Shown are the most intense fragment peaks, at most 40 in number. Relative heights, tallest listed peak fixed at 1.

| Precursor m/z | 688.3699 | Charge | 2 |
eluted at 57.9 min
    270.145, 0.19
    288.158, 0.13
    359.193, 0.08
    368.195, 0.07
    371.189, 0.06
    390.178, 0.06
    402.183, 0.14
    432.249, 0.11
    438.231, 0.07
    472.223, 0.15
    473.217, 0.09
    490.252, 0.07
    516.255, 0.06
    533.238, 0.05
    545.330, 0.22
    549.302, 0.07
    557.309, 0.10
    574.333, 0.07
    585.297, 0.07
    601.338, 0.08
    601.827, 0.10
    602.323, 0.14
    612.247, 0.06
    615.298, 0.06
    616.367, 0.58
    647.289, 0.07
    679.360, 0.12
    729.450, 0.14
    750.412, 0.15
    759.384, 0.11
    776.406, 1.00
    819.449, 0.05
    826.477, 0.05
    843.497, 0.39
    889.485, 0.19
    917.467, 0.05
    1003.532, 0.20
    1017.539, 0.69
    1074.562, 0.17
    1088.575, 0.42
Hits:
1. SSLAC(pam)NIALDAVK [0.99]
Chemical formula: C58H102N16O20S; Bond coverage: 8 of 12; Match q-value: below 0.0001; Organism: Homo sapiens; Neutral mass: 1374.725 Da
Peak annotations: {"y4": 432.249, "y5": 545.330, "y6": 616.367, "y7": 729.450, "y8": 843.497, "y9": 1017.539, "y10": 1088.575, "y11++": 601.338, "b3": 288.158, "b4": 359.193, "b5": 533.238, "b6": 647.289, "y8-NH3": 826.477, "b3-H2O": 270.145, "precursor-H2O++": 679.360, "internal-C(pam)NI": 402.183, "internal-LAC(pam)N": 473.217}

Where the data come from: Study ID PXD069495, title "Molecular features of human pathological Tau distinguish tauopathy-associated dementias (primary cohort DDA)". In terms of species, the sample is from Homo sapiens. Sample conditions: material: cerebral cortex; clinical group: chronic traumatic encephalopathy; extract: sarkosyl-insoluble fraction. Protein cleavage by trypsin. The peptides were measured on timsTOF Pro.